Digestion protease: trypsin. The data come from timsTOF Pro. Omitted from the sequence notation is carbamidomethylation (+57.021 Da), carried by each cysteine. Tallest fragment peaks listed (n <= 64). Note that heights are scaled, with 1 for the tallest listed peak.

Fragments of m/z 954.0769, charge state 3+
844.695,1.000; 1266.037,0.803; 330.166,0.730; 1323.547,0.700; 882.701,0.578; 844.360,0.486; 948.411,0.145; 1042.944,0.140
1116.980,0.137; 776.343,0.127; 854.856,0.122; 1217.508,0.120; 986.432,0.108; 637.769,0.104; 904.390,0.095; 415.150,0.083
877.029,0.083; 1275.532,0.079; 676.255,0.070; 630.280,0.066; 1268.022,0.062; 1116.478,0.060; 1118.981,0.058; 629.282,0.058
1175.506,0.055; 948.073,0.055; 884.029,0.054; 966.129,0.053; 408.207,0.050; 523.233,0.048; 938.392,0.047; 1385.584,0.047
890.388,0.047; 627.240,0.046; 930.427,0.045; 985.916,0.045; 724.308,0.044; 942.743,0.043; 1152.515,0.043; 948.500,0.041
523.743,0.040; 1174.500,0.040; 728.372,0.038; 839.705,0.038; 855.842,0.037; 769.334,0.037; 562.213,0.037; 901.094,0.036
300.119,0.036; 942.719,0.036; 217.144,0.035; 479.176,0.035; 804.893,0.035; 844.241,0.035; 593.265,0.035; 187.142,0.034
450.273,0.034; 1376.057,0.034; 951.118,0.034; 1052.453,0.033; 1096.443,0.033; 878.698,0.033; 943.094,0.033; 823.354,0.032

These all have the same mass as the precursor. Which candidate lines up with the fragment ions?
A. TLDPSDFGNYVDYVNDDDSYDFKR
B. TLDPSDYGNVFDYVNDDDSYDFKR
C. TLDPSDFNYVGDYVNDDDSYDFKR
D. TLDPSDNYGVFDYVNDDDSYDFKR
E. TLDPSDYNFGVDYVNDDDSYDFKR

Answer: C
Matches among the b and y ions: 13 for A, 11 for B, 18 for C, 11 for D and 12 for E.

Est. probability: 99%
What each peak is:
- 187.142: a2+
- 300.119: int(DPS)
- 330.166: b3+
- 408.207: y6++
- 523.233: y8++
- 629.282: b6+
- 637.769: y10++
- 728.372: y5+
- 776.343: b7+
- 844.360: y21+++
- 844.695: y21+++ 13C
- 854.856: y14++
- 882.701: y22+++
- 890.388: b8+
- 904.390: y15++
- 930.427: y7+
- 948.073: precursor-H2O+++
- 948.411: precursor-NH3+++
- 985.916: y16++
- 1042.944: y17++
- 1116.478: y18++
- 1116.980: y18++ 13C
- 1152.515: b10+
- 1217.508: y20++
- 1266.037: y21++
- 1323.547: y22++